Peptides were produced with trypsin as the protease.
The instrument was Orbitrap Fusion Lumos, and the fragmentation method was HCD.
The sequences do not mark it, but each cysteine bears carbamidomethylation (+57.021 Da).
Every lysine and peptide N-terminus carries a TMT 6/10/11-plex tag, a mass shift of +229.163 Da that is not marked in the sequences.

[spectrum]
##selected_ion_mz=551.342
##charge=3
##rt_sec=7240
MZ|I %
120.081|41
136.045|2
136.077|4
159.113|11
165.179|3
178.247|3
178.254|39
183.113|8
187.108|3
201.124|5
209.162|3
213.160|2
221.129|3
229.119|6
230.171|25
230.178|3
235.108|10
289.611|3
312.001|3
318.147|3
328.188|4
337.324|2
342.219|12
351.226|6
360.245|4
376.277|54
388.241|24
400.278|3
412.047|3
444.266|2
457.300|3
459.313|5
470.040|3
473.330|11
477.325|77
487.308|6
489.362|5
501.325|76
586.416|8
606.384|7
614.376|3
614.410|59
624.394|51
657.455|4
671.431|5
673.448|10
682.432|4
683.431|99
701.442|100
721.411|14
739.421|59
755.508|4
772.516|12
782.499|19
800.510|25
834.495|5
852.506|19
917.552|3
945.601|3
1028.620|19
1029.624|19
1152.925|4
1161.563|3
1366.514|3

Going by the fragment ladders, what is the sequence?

For precursor m/z 551.342 and charge 3+: neutral mass 1651.004 Da.

y series, C-terminal residue first, counted from water plus a proton (19.018):
y1 376.277: +357.259 = K(+229.16)
y2 477.325: +101.048 = T
y3 624.394: +147.069 = F
y4 739.421: +115.027 = D
y5 852.506: +113.085 = L/I
Delta (MH+ - last y): 799.51 = a gap (residues unknown)

Take a proton (1.007) as the start and read the b series from the N-terminus:
b2 388.241: +387.234 = a gap (could be A + S, or G + T, after taking off the terminal +229.16, in either order)
b3 501.325: +113.084 = L/I
b4 614.410: +113.085 = L/I
b5 701.442: +87.032 = S
b6 800.510: +99.068 = V
b8 1028.620: +228.110 = a gap (could be D + L/I, or E + V, or M + P, in either order)
Beyond the last b ion, up to the whole peptide (MH+, less water): 605.38 = a gap (residues unknown)

These singly charged ions give only part of the sequence: [gap 387.234]LLSVLDFTK. Leu and Ile weigh the same, so both are written L.

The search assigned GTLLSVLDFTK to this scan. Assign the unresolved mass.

(+229.16)-GT weighs 387.232, for the gap of 387.234.
Calculated mass 1650.996 Da; observed 1651.004 Da.

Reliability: very strong
Matched peaks: 376.277 y1+, 477.325 y2+, 624.394 y3+, 739.421 y4+, 852.506 y5+, 388.241 b2+, 501.325 b3+, 614.410 b4+, 701.442 b5+, 800.510 b6+, 1028.620 b8+, 459.313 y2-H2O+, 606.384 y3-H2O+, 721.411 y4-H2O+, 834.495 y5-H2O+, 683.431 b5-H2O+, 782.499 b6-H2O+, 360.245 a2+, 473.330 a3+, 586.416 a4+, 673.448 a5+, 772.516 a6+, 159.113 internal-SV-CO, 183.113 internal-LS-H2O, 187.108 internal-SV, 201.124 internal-LS, 213.160 internal-VL, 229.119 internal-LD, 328.188 internal-VLD, 120.081 immonium F, 230.171 cleaved tag, 1029.624 b8+ iso1